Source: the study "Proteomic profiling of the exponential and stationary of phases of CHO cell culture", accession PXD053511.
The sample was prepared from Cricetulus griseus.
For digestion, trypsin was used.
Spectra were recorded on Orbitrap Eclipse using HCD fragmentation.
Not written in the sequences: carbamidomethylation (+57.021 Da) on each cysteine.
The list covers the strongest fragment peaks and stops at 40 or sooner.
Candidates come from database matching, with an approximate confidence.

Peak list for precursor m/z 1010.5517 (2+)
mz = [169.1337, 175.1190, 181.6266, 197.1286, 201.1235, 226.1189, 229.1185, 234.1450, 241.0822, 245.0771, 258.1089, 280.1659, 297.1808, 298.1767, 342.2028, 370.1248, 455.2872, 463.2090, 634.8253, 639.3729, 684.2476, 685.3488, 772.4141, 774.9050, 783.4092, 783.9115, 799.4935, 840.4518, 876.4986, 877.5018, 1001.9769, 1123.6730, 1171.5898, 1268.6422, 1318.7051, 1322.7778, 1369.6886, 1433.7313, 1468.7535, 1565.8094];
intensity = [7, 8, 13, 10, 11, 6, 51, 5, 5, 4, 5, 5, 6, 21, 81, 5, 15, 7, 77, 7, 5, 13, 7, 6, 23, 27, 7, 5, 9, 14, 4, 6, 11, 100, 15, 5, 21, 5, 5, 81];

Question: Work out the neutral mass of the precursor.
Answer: Neutral mass = 2 × (m/z − 1.00728) = 2019.089 Da.

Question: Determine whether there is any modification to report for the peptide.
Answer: No, there is none to report.

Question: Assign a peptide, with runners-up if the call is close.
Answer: {"DLLLPVTPPSTNPLVQCR": "99%"}

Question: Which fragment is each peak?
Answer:
ion	m/z
y11	1268.6422
y14	1565.8094
b3	342.2028
y11++	634.8253
b2	229.1185
y14++ iso1	783.9115
y14++	783.4092
int(PVT)	298.1767
y12	1369.6886
b4	455.2872
y12++	685.3488
y10	1171.5898
a2	201.1235
int(PV)	197.1286
y1	175.1190
y6	772.4141
y3	463.2090
int(PV-CO)	169.1337
int(PVT-H2O)	280.1659
y13	1468.7535

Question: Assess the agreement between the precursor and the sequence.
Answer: The mass error is +3.2 ppm, as the calculated m/z is 1010.5484.

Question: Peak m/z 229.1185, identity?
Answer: m/z 229.1185 is identified as b2, representing the first 2 residues (DL), charge 1+.

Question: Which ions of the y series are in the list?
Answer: y1, y3, y6, y10, y11, y12, y13 and y14.

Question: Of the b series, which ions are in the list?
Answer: b2, b3 and b4.